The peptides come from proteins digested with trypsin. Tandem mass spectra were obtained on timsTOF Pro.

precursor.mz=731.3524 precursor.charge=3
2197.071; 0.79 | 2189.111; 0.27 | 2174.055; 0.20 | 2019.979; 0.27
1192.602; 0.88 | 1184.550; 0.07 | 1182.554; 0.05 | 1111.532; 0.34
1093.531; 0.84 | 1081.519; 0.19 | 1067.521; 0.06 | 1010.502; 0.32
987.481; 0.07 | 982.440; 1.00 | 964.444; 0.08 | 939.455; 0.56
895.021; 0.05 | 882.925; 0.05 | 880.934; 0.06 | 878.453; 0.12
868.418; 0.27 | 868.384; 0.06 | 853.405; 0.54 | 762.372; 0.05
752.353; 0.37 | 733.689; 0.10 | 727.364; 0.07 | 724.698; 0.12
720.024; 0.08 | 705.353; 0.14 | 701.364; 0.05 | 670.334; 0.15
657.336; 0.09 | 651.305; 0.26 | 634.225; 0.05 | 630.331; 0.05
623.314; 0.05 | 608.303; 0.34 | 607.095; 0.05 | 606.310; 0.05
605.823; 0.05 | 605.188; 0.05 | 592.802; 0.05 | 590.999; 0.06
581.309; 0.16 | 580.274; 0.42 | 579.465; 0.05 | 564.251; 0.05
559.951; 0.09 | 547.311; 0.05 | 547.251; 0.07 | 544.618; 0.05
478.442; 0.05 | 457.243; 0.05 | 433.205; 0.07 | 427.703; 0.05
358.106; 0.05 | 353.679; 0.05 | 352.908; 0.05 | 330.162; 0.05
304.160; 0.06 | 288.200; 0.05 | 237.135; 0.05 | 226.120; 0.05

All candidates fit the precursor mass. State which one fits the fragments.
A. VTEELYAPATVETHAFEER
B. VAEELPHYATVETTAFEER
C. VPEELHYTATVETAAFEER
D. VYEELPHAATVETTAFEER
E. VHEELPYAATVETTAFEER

E, VHEELPYAATVETTAFEER. In terms of matched b and y ions, the counts are 5 for A, 13 for B, 6 for C, 14 for D and 17 for E.

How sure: 99%
Annotated peaks:
m/z 304.160: y_2
m/z 433.205: y_3
m/z 580.274: y_4
m/z 651.305: y_5
m/z 752.353: y_6
m/z 853.405: y_7
m/z 982.440: y_8
m/z 1081.519: y_9
m/z 1182.554: y_10
m/z 237.135: b_2
m/z 608.303: b_5
m/z 705.353: b_6
m/z 868.418: b_7
m/z 939.455: b_8
m/z 1010.502: b_9
m/z 1111.532: b_10
m/z 670.334: b_12++
m/z 964.444: y_8-H2O
m/z 1093.531: b_10-H2O
m/z 1192.602: b_11-H2O
m/z 762.372: b_14-H2O++